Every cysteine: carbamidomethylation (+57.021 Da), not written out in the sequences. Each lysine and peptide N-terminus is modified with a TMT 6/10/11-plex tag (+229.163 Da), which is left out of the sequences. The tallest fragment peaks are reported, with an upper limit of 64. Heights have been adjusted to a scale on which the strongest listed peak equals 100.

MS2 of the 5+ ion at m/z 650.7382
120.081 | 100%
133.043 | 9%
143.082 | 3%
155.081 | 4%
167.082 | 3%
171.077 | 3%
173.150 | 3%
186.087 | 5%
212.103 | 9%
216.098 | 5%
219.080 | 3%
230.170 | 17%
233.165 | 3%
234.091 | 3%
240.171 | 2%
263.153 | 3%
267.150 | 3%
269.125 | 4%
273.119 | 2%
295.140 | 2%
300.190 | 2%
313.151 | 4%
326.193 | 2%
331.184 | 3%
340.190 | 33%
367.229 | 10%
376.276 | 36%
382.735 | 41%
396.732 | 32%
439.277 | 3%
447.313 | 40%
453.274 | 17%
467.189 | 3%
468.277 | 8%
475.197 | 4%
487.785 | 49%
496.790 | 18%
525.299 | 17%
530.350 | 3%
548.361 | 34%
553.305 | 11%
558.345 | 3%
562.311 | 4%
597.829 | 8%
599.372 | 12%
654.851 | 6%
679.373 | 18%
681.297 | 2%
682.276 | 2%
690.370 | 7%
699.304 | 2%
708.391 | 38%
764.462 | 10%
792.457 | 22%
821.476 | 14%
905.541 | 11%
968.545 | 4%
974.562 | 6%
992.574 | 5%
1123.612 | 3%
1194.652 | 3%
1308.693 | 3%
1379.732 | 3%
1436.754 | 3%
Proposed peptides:
- HTGPGILSMANAGPNTNGSQFFICTAK (99%)
Mods: only the fixed ones
Share of listed intensity explained: 87%
Organism: Homo sapiens
Measured neutral mass: 3248.655 Da
Fragment annotation:
F immonium 120.08
C(cam) immonium 133.04
int GP 155.08
int AN 186.09
int PN 212.10
int NT 216.10
int SM 219.08
whole tag 230.17
b3^2 263.15
int GPN 269.13
int TNG 273.12
int PNT-H2O 295.14
int PNT 313.15
b5-H2O^2 331.18
b5^2 340.19
b1 367.23
y1 376.28
b6^2 396.73
y2 447.31
b7^2 453.27
b2 468.28
b8-H2O^2 487.79
b8^2 496.79
b3 525.30
y3-H2O 530.35
y3 548.36
b9-H2O^2 553.31
b9^2 562.31
b10^2 597.83
b11^2 654.85
b5 679.37
b12^2 690.37
y4 708.39
a6 764.46
b6 792.46
y5 821.48
b7 905.54
y6 968.55
b8-H2O 974.56
b8 992.57
b9 1123.61
b10 1194.65
b11 1308.69
b12 1379.73
b13 1436.75

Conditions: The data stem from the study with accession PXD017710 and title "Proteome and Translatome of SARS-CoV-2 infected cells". The sample was obtained from Homo sapiens. Protease for the digest: trypsin. Precursors were fragmented using HCD; instrument: Q Exactive HF.